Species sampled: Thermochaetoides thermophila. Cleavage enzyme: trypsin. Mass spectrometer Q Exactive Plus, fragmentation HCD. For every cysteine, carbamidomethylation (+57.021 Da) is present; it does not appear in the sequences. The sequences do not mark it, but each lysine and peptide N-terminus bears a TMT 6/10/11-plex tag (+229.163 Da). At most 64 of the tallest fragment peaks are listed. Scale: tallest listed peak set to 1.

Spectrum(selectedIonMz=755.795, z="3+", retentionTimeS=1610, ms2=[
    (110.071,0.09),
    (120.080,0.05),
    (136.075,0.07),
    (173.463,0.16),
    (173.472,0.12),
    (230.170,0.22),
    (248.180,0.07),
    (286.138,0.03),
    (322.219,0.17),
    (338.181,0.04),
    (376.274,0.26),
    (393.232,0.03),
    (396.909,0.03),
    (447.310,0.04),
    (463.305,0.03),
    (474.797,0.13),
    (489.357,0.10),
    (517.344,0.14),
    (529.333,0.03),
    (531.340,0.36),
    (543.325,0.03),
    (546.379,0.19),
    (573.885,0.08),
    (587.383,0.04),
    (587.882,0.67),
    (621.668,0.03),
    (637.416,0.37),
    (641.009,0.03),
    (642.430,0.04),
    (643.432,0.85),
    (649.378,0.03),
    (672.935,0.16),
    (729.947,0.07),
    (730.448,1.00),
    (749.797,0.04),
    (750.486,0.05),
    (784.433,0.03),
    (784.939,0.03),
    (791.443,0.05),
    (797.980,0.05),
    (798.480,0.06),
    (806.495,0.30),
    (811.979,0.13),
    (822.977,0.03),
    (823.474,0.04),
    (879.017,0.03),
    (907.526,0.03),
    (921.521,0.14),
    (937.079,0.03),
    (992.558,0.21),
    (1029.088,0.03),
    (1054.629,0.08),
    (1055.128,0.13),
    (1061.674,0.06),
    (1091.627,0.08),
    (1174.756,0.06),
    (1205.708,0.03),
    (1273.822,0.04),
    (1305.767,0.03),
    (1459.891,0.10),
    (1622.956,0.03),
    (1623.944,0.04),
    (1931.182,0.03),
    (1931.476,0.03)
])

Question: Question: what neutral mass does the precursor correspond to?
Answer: (m/z − 1.00728) × 3 = 2264.363 Da.

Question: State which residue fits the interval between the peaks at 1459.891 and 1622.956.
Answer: The separation is 163.065, consistent with tyrosine (Y) at residue mass 163.063.

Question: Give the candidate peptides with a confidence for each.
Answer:
1) YKPTILVADYPGLK 99%

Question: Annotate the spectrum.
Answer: 136.075 imm Y | 230.170 whole tag | 286.138 internal-VAD | 322.219 y4^2 | 376.274 y1 | 393.232 b1 | 474.797 b4^2 | 489.357 y2 | 531.340 b5^2 | 546.379 y3 | 587.882 b6^2 | 637.416 b7^2 | 643.432 y4 | 672.935 b8^2 | 730.448 b9^2 | 749.797 precursor-18^3 | 750.486 b2 | 806.495 y5 | 811.979 b10^2 | 921.521 y6 | 937.079 y13^2 | 992.558 y7 | 1061.674 b5 | 1091.627 y8 | 1174.756 b6 | 1273.822 b7 | 1459.891 b9 | 1622.956 b10

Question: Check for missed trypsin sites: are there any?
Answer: No.